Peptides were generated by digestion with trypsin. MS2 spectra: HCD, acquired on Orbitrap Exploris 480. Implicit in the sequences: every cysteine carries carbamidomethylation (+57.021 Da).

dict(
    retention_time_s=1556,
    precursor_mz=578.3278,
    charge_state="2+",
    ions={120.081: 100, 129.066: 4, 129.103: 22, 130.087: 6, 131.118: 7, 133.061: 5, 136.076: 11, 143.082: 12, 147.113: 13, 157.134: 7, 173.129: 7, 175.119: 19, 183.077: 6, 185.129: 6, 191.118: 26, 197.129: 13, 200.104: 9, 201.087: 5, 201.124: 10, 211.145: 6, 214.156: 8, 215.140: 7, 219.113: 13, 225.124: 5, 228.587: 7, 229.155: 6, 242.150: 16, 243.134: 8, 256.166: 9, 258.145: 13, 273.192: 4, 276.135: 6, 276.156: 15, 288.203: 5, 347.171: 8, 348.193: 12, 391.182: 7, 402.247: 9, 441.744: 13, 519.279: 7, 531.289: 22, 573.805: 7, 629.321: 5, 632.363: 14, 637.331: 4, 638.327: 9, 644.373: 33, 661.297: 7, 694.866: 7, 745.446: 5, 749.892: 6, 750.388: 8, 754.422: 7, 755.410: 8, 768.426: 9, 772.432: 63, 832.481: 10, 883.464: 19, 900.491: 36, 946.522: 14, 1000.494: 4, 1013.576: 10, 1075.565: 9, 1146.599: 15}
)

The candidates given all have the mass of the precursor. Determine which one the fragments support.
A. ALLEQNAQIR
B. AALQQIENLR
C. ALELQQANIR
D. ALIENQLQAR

Answer: B, AALQQIENLR.

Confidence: 0.99
Fragment annotation:
y1 +R 175.119
y2 +L 288.203
y3 +N 402.247
y4 +E 531.289
y5 +I 644.373
y6 +Q 772.432
y7 +Q 900.491
y8 +L 1013.576
b2 +AA 143.082
b3 +L 256.166
y6-NH3 755.410
y7-NH3 883.464
y7-H2O^2 441.744